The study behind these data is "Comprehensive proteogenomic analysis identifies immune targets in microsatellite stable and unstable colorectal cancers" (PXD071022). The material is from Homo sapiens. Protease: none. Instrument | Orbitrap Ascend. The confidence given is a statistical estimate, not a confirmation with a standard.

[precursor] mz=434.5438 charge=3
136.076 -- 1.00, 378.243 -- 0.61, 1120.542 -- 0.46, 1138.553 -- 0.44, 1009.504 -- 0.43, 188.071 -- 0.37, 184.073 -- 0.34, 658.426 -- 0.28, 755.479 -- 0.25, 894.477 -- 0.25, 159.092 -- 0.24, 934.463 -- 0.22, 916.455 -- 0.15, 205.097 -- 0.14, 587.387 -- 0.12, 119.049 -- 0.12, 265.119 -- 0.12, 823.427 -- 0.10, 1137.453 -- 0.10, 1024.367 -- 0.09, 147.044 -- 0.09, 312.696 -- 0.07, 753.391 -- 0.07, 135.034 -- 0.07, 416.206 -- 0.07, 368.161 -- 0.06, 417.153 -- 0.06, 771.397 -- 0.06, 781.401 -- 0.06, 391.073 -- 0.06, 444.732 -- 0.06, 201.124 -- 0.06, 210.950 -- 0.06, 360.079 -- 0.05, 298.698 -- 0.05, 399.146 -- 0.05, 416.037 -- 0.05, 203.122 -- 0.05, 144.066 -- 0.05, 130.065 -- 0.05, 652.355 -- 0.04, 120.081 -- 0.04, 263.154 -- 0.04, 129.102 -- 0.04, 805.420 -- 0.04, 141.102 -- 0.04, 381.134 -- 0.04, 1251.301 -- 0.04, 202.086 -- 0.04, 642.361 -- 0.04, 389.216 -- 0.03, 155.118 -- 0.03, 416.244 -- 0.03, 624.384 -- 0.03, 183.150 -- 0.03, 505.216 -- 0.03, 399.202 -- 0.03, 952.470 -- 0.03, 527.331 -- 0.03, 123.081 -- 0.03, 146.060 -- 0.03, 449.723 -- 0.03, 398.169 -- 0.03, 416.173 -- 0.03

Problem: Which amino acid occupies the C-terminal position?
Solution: That is tryptophan (W).

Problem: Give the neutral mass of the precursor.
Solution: Using (m/z − 1.00728) × 3, the mass is 1300.610 Da.

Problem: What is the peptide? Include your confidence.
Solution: YEDLERKYW
Estimated confidence: very strong, 99%
Not ruled out: none close

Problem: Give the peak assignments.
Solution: 136.076: immonium Y | 159.092: immonium W | 205.097: y_1 | 265.119: a_2 | 368.161: y_2 | 527.331: LERK internal | 652.355: y_4 | 781.401: y_5 | 894.477: y_6 | 916.455: b_7-H2O | 934.463: b_7 | 1009.504: y_7 | 1120.542: y_8-H2O | 1138.553: y_8

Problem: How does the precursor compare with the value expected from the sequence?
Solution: Calculated m/z: 434.5435; error: +0.6 ppm.

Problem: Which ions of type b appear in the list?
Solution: b7.

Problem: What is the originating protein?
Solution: Lysine-specific demethylase 4C (KDM4C, Q9H3R0), residues 116 to 124.

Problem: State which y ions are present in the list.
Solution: y1, y2, y4, y5, y6, y7 and y8.